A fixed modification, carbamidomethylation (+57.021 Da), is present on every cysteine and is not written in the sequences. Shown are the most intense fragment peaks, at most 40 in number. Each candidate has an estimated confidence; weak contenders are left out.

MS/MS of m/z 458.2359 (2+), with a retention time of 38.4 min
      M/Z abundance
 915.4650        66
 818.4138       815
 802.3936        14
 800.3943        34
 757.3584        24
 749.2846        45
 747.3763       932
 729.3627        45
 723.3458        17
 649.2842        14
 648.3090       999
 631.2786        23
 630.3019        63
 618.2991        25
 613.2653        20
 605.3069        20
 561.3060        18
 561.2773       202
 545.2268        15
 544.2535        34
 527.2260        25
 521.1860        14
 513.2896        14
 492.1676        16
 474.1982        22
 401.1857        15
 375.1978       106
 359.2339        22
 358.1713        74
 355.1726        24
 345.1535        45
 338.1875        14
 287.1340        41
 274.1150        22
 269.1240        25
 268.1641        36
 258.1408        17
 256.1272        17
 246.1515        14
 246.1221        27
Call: PAVSWAER
Confidence in the match: 99%
Modifications: none
Formula: C41H62N12O12
Calculated monoisotopic mass: 914.4610 Da
Precursor error: -4.1 ppm
Intensity explained: 88%
Bonds covered: 5 of 7
Source protein: NAD-specific glutamate dehydrogenase GdhZ (gdhZ, A0A0H3C571)
Residues: 1010-1017
Organism: Caulobacter vibrioides
Neutral mass: 914.457 Da
Termini: one end was not made by the enzyme
Order not fixed by the main ion series: A6-R8
Peak identities:
b3: 268.16
y2-NH3: 287.13
internal-SWA: 345.15
y3-NH3: 358.17
y3: 375.20
internal-SWAE: 474.20
y4-NH3: 544.25
y4: 561.28
y5-H2O: 630.30
y5-NH3: 631.28
y5: 648.31
b7-H2O: 723.35
y6-H2O: 729.36
y6: 747.38
y7: 818.41
prec: 915.47

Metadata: This one is from Caulobacter vibrioides NA1000. Conditions of this sample: strain: NA1000; material: whole cells. The proteins were cleaved with trypsin. Data were collected on timsTOF Pro.